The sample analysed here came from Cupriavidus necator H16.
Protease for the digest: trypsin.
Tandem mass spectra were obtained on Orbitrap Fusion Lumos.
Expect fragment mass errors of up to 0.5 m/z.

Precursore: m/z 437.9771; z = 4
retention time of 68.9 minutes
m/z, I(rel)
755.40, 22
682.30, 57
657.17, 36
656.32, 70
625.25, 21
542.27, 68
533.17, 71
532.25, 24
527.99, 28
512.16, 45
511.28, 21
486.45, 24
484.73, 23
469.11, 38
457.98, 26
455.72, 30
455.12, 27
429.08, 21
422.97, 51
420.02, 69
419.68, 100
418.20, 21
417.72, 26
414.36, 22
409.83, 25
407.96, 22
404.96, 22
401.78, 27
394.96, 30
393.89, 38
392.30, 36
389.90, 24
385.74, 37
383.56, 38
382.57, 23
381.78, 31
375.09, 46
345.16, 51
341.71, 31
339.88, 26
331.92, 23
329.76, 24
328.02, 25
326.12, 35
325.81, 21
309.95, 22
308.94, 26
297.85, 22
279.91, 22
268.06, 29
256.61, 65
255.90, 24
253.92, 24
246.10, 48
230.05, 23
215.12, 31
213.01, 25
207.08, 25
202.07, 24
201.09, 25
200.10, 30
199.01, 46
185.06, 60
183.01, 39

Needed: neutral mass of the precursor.
1747.879 Da = 4 × (m/z − 1.00728).

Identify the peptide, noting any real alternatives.
M(+15.99)QHDALKNLGIHEAR
ID confidence: near certain, 99%
Other possibilities: none

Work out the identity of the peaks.
y2 +AR 246.10, y3 +E 375.09, y4 +H 512.16, y5 +I 625.25, y6 +G 682.30, y8^2 +NL 455.12, b3^2 +M(+15.99)QH 207.08, b4 +D 527.99

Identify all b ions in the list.
b3 and b4.

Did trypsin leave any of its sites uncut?
The enzyme failed to cut after K7, giving a count of 1.

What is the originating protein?
Flavohemoprotein (hmp, P39662), residues 376 to 390.

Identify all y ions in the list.
y2, y3, y4, y5, y6 and y8.